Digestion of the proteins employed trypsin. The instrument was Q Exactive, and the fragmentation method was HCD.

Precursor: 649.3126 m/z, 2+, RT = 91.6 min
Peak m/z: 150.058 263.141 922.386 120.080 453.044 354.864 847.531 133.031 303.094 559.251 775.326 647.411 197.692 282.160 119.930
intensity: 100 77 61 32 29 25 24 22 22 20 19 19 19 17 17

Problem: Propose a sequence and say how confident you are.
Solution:
* MADQLTDFLIM, 99%

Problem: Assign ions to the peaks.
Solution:
* 120.08 = imm(F)
* 150.06 = y1
* 263.14 = y2
* 559.25 = b5
* 775.33 = b7
* 922.39 = b8

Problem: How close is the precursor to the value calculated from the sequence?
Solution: The expected m/z is 649.3120, making the error +1.0 ppm.

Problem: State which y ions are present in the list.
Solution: y1 and y2.

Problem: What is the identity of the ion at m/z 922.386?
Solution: Ion: b8. m/z: 922.386. Corresponds to the first 8 residues (MADQLTDF), charge 1+.